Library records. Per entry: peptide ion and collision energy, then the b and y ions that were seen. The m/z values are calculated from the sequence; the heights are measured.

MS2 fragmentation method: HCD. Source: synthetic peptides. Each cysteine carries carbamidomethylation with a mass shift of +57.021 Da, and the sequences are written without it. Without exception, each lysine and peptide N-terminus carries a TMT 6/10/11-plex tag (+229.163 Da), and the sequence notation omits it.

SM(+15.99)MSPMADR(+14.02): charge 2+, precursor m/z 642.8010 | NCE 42
189.135 [100] = y1
304.162 [4] = y2
317.202 [21] = b1
375.199 [3] = y3
464.238 [5] = b2
506.239 [1] = y4
595.278 [3] = b3
603.292 [18] = y5
682.310 [5] = b4
690.324 [9] = y6
821.364 [8] = y7
910.403 [1] = b6

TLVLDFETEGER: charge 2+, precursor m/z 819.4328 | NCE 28
175.119 [38] = y1
331.218 [50] = b1
361.183 [50] = y3
444.302 [38] = b2
543.370 [50] = b3
591.273 [38] = y5
656.454 [25] = b4
771.481 [100] = b5
867.384 [88] = y7
982.411 [12] = y8
1047.592 [12] = b7
1095.495 [25] = y9
1194.564 [12] = y10

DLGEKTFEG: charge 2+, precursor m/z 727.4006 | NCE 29
345.197 [44] = b1
458.281 [16] = b2
501.305 [24] = b5²⁺
515.303 [7] = b3
551.829 [29] = b6²⁺
625.363 [45] = b7²⁺
644.345 [19] = b4
689.885 [100] = b8²⁺
810.456 [13] = y5
939.498 [3] = y6
996.520 [21] = y7
1109.604 [22] = y8

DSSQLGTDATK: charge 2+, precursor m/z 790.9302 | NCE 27
345.197 [24] = b1
376.276 [23] = y1
432.229 [12] = b2
477.323 [10] = y2
519.261 [15] = b3
548.361 [100] = y3
647.320 [31] = b4
663.387 [13] = y4
760.404 [45] = b5
764.435 [14] = y5
817.425 [10] = b6
821.457 [48] = y6
918.473 [11] = b7
934.541 [15] = y7
1033.500 [61] = b8
1104.537 [10] = b9
1205.585 [8] = b10
1236.663 [12] = y10

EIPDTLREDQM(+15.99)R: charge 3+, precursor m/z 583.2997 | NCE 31
175.119 [13] = y1
359.213 [13] = b1
450.213 [13] = y3
472.297 [33] = b2
527.808 [7] = b7²⁺
532.761 [60] = y8²⁺
649.843 [87] = b9²⁺
684.377 [100] = b4
713.872 [20] = b10²⁺
785.424 [13] = b5
787.390 [7] = b11²⁺

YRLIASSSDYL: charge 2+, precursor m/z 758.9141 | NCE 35
132.102 [2] = y1
295.165 [6] = y2
423.774 [3] = b5²⁺
467.290 [2] = b6²⁺
510.806 [3] = b7²⁺
549.335 [2] = b2
554.322 [4] = b8²⁺
611.835 [100] = b9²⁺
693.367 [7] = b10²⁺
775.503 [1] = b4
846.540 [2] = b5
933.572 [1] = b6
1020.604 [1] = b7
1222.663 [14] = b9

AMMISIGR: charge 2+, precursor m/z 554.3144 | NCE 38
175.119 [100] = y1
232.140 [14] = y2
301.207 [55] = b1
345.224 [9] = y3
432.257 [55] = y4
563.288 [79] = b3
676.381 [59] = y6
763.404 [60] = b5
807.422 [26] = y7
876.488 [6] = b6
933.510 [14] = b7

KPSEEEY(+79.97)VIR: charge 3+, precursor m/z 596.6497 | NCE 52
175.119 [100] = y1
288.203 [14] = y2
294.218 [12] = b1²⁺
342.744 [2] = b2²⁺
386.260 [6] = b3²⁺
387.271 [7] = y3
450.781 [19] = b4²⁺
515.303 [25] = b5²⁺
579.824 [16] = b6²⁺
587.428 [12] = b1
630.301 [6] = y4
759.344 [3] = y5
1029.598 [2] = b5
1158.641 [1] = b6
1201.514 [3] = y9

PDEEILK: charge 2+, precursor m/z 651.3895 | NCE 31
376.276 [59] = y1
442.250 [100] = b2
489.360 [34] = y2
571.292 [32] = b3
602.444 [32] = y3
700.335 [30] = b4
731.486 [39] = y4
813.419 [40] = b5
860.529 [93] = y5
926.503 [39] = b6

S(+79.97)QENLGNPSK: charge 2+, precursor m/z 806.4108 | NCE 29
376.276 [35] = y1
397.169 [28] = b1
463.308 [8] = y2
560.361 [100] = y3
654.270 [12] = b3
674.403 [15] = y4
731.425 [45] = y5
768.313 [13] = b4
844.509 [12] = y6
881.397 [17] = b5
938.418 [5] = b6
958.552 [26] = y7
1052.461 [28] = b7
1087.594 [10] = y8
1215.653 [16] = y9

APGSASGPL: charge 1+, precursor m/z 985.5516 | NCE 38
229.155 [33] = y2
286.176 [11] = y3
301.207 [100] = b1
373.208 [4] = y4
398.260 [5] = b2
444.245 [2] = y5
455.282 [11] = b3
542.314 [29] = b4
613.351 [18] = b5
685.352 [25] = y8
700.383 [15] = b6
757.404 [10] = b7